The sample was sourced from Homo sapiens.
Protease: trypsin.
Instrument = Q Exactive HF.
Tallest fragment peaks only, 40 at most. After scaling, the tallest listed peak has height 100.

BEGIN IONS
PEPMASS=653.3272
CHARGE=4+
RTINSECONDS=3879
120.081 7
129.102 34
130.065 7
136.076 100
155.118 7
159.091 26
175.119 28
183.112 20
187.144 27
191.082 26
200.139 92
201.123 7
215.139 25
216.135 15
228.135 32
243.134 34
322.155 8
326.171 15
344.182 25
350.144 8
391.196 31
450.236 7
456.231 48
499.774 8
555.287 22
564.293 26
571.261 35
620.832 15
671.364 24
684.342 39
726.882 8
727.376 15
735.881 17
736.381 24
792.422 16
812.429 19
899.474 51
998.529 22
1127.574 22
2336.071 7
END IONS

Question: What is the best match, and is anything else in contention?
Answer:
- NLYWTDYALETIEVSKIDGSHR - 0.99

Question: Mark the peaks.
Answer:
136.076: imm(Y)
159.091: imm(W)
175.119: y(1)
187.144: internal TI-28
200.139: a(2)
215.139: internal TI
216.135: internal SK
228.135: b(2)
243.134: internal LE
326.171: internal LET-18
344.182: internal LET
391.196: b(3)
450.236: y(8)^2
456.231: y(4)
499.774: y(9)^2
555.287: y(10)-18^2
564.293: y(10)^2
571.261: y(5)
620.832: y(11)^2
671.364: y(12)^2
684.342: y(6)
726.882: y(13)-18^2
727.376: y(13)-17^2
735.881: y(13)^2
736.381: y(13)^2 M+1
792.422: y(14)^2
812.429: y(7)
899.474: y(8)
998.529: y(9)
1127.574: y(10)

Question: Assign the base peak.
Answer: The peak at m/z 136.076 is assigned to imm(Y), which represents the immonium ion of tyrosine.

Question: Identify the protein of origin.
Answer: Low-density lipoprotein receptor-related protein 2 (LRP2, P98164), residues 1522 to 1543.